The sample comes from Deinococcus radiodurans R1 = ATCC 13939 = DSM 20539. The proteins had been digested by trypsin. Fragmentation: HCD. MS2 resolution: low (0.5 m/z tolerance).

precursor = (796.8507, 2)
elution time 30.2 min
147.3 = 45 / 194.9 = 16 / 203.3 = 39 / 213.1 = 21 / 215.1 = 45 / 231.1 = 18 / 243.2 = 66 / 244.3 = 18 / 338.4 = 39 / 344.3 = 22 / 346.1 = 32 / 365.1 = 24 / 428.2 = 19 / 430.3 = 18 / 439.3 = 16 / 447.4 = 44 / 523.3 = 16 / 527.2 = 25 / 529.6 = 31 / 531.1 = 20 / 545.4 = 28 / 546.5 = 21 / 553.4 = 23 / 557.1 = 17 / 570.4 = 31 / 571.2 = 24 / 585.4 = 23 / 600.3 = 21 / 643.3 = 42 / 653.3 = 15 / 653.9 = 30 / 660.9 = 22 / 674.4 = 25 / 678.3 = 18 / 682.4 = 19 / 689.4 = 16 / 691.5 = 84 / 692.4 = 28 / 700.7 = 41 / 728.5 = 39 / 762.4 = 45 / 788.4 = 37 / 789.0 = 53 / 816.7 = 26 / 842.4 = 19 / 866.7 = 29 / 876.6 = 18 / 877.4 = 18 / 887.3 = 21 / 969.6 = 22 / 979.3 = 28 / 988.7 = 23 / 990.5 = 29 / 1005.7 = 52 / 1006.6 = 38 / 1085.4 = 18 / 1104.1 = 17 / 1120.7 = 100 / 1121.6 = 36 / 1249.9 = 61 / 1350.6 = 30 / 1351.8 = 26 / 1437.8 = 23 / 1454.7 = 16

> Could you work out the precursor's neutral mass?
The expression (m/z − 1.00728) × 2 evaluates to 1591.687 Da.

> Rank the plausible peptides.
LETEDENADENSVK
Confidence in the match: very strong

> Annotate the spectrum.
y_1: 147.3
a_2: 215.1
b_2: 243.2
b_3: 344.3
y_4: 447.4
b_5-H2O: 570.4
y_6-NH3: 674.4
a_6: 689.4
y_6: 691.5
y_6 isotope: 692.4
y_7: 762.4
y_8: 876.6
y_9-NH3: 988.7
y_9: 1005.7
y_9 isotope: 1006.6
y_10: 1120.7
y_10 isotope: 1121.6
y_11: 1249.9
y_12: 1350.6

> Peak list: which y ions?
y1, y4, y6, y7, y8, y9, y10, y11 and y12.

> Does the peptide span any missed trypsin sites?
Missed sites: 0.

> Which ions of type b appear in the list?
b2 and b3.

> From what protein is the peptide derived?
Uncharacterized protein (DR_0190, Q9RXW5), residues 355 to 368.